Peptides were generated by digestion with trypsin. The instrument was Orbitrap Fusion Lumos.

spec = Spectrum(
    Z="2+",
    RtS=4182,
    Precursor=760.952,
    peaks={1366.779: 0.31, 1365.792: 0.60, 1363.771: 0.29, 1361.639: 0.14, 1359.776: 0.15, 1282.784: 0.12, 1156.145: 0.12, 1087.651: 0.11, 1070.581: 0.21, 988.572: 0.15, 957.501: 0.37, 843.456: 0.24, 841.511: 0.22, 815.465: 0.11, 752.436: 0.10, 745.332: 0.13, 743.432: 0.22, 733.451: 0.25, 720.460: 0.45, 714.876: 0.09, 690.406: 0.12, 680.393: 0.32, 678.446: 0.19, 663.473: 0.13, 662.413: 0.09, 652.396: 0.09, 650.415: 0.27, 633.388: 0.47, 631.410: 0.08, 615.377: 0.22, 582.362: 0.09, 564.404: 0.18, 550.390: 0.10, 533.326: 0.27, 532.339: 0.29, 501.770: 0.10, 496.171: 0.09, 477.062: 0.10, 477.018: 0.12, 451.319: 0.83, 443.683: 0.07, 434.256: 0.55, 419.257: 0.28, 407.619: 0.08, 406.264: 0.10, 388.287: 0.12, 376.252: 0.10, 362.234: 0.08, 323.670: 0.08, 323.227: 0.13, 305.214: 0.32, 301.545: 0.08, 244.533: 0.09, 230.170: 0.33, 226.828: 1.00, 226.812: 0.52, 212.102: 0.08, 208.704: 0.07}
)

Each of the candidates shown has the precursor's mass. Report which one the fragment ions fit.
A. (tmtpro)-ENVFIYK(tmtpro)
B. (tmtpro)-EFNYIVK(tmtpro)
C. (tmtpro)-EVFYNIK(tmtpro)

Answer: C
b and y ions with a match: 4 for A, 6 for B and 12 for C.

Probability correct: 0.99
Peak identities:
* 451.32 = y1
* 434.26 = b1
* 957.50 = b5
* 680.39 = b3
* 305.21 = tag ion
* 533.33 = b2
* 843.46 = b4
* 841.51 = y4
* 1070.58 = b6
* 678.45 = y3
* 564.40 = y2
* 988.57 = y5
* 1087.65 = y6
* 815.47 = a4
* 752.44 = p-NH3²⁺
* 406.26 = a1
* 652.40 = a3